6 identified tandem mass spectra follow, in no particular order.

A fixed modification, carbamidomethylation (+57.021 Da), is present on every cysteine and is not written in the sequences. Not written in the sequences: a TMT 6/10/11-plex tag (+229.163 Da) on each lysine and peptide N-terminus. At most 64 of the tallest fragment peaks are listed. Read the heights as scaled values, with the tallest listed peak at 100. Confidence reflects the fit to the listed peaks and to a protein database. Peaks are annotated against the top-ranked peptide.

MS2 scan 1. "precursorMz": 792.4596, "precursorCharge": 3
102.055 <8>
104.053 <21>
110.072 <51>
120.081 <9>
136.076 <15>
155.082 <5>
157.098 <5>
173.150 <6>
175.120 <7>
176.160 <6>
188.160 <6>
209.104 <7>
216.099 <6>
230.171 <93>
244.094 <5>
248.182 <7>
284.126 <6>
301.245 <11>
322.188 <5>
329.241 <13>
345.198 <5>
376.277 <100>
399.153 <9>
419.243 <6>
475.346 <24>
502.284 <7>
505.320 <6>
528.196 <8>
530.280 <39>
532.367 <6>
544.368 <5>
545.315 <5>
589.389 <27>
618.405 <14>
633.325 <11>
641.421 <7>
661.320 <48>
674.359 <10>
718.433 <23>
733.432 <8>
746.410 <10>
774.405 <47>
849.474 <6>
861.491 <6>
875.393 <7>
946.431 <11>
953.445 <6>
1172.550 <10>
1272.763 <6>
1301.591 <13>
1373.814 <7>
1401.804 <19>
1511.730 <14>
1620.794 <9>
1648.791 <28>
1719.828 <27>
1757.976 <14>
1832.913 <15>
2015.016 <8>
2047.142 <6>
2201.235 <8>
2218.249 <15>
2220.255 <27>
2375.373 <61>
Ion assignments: y1 +K = 376.277, y2 +E = 505.320, y3 +L = 618.405, y4 +D = 733.432, y5 +Q = 861.491, y13 = 2047.142, b1 +V = 329.241, b3 +SE = 545.315, b4 +E = 674.359, b7 +IQK = 1272.763, b8 +E = 1401.804, b11 +IQD = 1757.976, a1 = 301.245, a8 = 1373.814, precursor = 2375.373, E immonium = 102.055, whole tag = 230.171
Candidates:
  VSEEIQKEIQDLEK 99%
Formula: C96[13C]12H182N21[15N]3O34; Error: +0.2 ppm; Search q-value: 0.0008; Source protein: Intermembrane lipid transfer protein VPS13C (VPS13C, Q709C8)

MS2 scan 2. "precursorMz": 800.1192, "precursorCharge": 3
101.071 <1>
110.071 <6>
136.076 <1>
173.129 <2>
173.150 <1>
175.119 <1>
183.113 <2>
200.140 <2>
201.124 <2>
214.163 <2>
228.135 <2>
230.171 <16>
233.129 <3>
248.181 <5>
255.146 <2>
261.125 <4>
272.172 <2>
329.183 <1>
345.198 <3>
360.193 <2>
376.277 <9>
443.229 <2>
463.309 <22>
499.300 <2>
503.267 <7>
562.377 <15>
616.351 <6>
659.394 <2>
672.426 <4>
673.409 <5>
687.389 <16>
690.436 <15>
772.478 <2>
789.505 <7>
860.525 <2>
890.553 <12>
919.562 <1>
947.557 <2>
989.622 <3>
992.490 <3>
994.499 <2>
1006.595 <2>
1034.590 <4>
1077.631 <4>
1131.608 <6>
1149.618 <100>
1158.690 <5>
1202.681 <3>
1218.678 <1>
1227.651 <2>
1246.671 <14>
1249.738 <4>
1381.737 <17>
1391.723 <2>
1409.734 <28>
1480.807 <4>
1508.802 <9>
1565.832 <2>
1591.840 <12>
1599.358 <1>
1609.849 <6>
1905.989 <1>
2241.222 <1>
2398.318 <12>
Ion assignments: y1 +K = 376.277, y2 +S = 463.309, y3 +V = 562.377, y4 +Q = 690.436, y5 +V = 789.505, y6 +T = 890.553, y7 +V = 989.622, y9 +PY = 1249.738, b1 +D = 345.198, b4 +KTG = 860.525, b5 +S = 947.557, b6 +S = 1034.590, b7 +D = 1149.618, b8 +P = 1246.671, b9 +Y = 1409.734, b10 +V = 1508.802, b11 +T = 1609.849, y4-H2O = 672.426, y4-NH3 = 673.409, y5-NH3 = 772.478, b7-H2O = 1131.608, b9-H2O = 1391.723, b11-H2O = 1591.840, a5 = 919.562, a6 = 1006.595, a8 = 1218.678, a9 = 1381.737, a10 = 1480.807, internal VT-CO = 173.129, internal VT-H2O = 183.113, internal VQ-CO = 200.140, internal VT = 201.124, internal VQ = 228.135, internal PY-CO = 233.129, internal PY = 261.125, internal TVQ = 329.183, internal PYV = 360.193, Q immonium = 101.071, Y immonium = 136.076, whole tag = 230.171
Candidates:
  DKTGSSDPYVTVQVSK 99%
Formula: C97[13C]12H179N22[15N]3O34; Error: -0.1 ppm; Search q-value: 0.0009; Source protein: Protein unc-13 homolog B (UNC13B, O14795)

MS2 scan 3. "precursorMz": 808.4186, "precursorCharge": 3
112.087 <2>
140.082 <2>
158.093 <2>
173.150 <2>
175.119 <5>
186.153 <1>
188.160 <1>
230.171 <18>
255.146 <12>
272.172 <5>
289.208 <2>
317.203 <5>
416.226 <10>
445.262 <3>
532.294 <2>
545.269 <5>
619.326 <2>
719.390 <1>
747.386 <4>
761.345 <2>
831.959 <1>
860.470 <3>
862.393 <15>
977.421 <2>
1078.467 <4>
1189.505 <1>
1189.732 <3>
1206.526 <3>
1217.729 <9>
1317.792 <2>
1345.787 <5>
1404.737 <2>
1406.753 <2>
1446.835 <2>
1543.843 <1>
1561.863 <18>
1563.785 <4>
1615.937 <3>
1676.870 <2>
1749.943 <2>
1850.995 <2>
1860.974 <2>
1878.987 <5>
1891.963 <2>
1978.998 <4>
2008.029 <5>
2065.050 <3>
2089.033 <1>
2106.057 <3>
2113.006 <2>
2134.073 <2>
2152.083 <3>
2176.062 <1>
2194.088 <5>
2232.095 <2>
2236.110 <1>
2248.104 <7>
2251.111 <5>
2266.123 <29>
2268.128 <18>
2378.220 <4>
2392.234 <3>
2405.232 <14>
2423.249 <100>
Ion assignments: y1 +R = 175.119, y2 +P = 272.172, y4 +GS = 416.226, y5 +E = 545.269, y7 +SE = 761.345, y8 +T = 862.393, y9 +D = 977.421, y10 +T = 1078.467, y11 +Q = 1206.526, y12 +K = 1563.785, y13 +L = 1676.870, y15 +SQ = 1891.963, y16 +S = 1978.998, b1 +S = 317.203, b2 +Q = 445.262, b3 +S = 532.294, b4 +S = 619.326, b5 +Q = 747.386, b6 +L = 860.470, b7 +K = 1217.729, b8 +Q = 1345.787, b9 +T = 1446.835, b10 +D = 1561.863, b11 2+ +T = 831.959, b12 +S = 1749.943, b13 +E = 1878.987, b14 +E = 2008.029, b15 +G = 2065.050, b16 +S = 2152.083, y1-NH3 = 158.093, y2-NH3 = 255.146, y11-NH3 = 1189.505, y17-H2O = 2089.033, b10-H2O = 1543.843, b13-H2O = 1860.974, b16-H2O = 2134.073, b17-NH3 = 2232.095, a1 = 289.208, a5 = 719.390, a7 = 1189.732, a8 = 1317.792, a13 = 1850.995, precursor = 2423.249, R-NH3 immonium = 112.087, whole tag = 230.171
Candidates:
  SQSSQLKQTDTSEEGSPR 99%
Formula: C93[13C]8H169N27[15N]2O39; Error: -0.1 ppm; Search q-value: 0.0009; Source protein: Beta/gamma crystallin domain-containing protein 1 (CRYBG1, Q9Y4K1)

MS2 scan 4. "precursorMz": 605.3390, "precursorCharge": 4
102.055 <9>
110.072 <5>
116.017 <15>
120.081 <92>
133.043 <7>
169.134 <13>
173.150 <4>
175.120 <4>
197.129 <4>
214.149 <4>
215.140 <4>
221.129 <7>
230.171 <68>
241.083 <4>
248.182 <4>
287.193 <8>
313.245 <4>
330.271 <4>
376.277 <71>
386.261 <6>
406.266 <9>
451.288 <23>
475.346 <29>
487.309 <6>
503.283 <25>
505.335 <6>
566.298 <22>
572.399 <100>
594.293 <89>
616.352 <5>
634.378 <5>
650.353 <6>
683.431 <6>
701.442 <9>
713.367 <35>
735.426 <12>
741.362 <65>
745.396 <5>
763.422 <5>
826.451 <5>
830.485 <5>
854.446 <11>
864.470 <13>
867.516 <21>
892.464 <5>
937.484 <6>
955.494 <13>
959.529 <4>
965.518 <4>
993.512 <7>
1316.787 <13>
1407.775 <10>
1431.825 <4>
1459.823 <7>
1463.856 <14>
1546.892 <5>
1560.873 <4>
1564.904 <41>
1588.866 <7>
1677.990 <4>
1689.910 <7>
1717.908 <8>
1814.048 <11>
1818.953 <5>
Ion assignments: y1 +K = 376.277, y2 +V = 475.346, y3 +P = 572.399, y4 +E = 701.442, y5 +E = 830.485, y6 +E = 959.529, y7 +K = 1316.787, y8 +F = 1463.856, y9 +T = 1564.904, y10 +I = 1677.990, b1 +G = 287.193, b3 +FC = 594.293, b4 +F = 741.362, b5 +I = 854.446, b6 +T = 955.494, b8 +FK = 1459.823, b9 +E = 1588.866, b10 +E = 1717.908, y4-H2O = 683.431, y9-H2O = 1546.892, b6-H2O = 937.484, a2 = 406.266, a3 = 566.298, a4 = 713.367, a5 = 826.451, a8 = 1431.825, a9 = 1560.873, a10 = 1689.910, internal PV-CO = 169.134, internal PV = 197.129, internal IT = 215.140, internal KE = 487.309, internal FK = 505.335, internal KEE = 616.352, internal FKE = 634.378, internal TFKE = 735.426, internal KEEE = 745.396, internal FKEE = 763.422, E immonium = 102.055, F immonium = 120.081, C(cam) immonium = 133.043, whole tag = 230.171
Candidates:
  GFCFITFKEEEPVK 99%
Formula: C105[13C]12H179N20[15N]3O29S; Error: -0.2 ppm; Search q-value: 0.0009; Source protein: Heterogeneous nuclear ribonucleoprotein D0 (HNRNPD, Q14103)

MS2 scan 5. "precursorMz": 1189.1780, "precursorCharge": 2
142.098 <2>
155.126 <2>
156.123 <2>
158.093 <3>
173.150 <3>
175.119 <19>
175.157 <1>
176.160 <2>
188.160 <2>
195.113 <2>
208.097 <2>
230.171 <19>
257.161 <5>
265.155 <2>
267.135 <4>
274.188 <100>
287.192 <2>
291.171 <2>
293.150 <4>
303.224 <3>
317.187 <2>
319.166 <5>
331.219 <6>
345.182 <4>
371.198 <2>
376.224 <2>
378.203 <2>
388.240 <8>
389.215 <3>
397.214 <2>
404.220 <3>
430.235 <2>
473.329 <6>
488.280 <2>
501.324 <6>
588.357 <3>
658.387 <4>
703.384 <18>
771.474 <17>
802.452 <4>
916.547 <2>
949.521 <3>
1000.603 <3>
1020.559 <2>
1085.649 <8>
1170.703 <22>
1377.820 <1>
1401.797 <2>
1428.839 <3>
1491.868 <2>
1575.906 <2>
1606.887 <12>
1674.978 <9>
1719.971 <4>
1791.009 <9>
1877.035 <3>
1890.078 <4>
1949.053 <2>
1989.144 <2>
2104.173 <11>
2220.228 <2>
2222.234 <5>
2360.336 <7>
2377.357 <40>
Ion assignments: y1 +R = 175.119, y2 +V = 274.188, y3 +D = 389.215, y4 +V = 488.280, y6 +AV = 658.387, y7 +L = 771.474, y11 = 1428.839, y12 +F = 1575.906, y13 +V = 1674.978, y15 +SD = 1877.035, b1 +T = 331.219, b2 +G = 388.240, b3 +I = 501.324, b4 +S = 588.357, b5 +D = 703.384, b6 +V = 802.452, b7 +F = 949.521, b8 +A = 1020.559, b9 +K = 1377.820, b10 +N = 1491.868, b11 +D = 1606.887, b12 +L = 1719.971, b13 +A = 1791.009, b14 +V = 1890.078, b15 +V = 1989.144, b16 +D = 2104.173, y1-NH3 = 158.093, y2-NH3 = 257.161, a1 = 303.224, a3 = 473.329, precursor = 2377.357, whole tag = 230.171
Candidates:
  TGISDVFAKNDLAVVDVR 99%
Formula: C100[13C]8H179N25[15N]2O32; Error: -0.2 ppm; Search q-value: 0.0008; Source protein: Nucleolin (NCL, P19338)

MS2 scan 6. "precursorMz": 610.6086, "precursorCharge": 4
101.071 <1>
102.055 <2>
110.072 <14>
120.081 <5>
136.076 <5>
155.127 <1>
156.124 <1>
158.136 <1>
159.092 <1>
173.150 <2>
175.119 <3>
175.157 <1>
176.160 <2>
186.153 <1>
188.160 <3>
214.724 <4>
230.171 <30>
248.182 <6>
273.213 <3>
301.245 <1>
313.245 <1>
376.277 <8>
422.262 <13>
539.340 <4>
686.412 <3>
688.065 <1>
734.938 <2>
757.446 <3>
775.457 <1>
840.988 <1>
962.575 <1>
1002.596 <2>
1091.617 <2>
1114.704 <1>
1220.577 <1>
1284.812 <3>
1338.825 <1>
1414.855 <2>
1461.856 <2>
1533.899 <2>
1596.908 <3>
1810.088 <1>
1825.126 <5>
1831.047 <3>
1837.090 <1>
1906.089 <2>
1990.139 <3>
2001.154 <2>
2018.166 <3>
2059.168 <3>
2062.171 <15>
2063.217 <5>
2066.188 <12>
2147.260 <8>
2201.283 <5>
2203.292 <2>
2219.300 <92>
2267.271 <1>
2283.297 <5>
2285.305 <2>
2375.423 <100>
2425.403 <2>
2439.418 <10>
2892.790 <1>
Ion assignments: y1 +K = 376.277, y2 +Y = 539.340, y3 +F = 686.412, y4 +A = 757.446, y5 +K = 1114.704, y7 +GL = 1284.812, y11 = 2063.217, b4-CH4SO = 962.575, b5-CH4SO = 1091.617, b10-CH4SO = 1837.090, precursor = 2439.418, E immonium = 102.055, F immonium = 120.081, Y immonium = 136.076, whole tag = 230.171
Candidates:
  M(ox)YKEEGLKAFYK 90%
Formula: C103[13C]16H187N19[15N]4O28S; Error: -0.1 ppm; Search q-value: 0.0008; Source protein: Solute carrier family 25 member 3 (SLC25A3, Q00325)

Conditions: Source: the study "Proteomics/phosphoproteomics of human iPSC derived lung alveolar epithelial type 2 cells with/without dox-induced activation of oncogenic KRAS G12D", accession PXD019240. The biological source of the sample is Homo sapiens. Protein cleavage by trypsin. Spectra were acquired on Q Exactive HF-X. Multiply charged fragments may be listed at their singly charged m/z, since the data were charge-deconvoluted.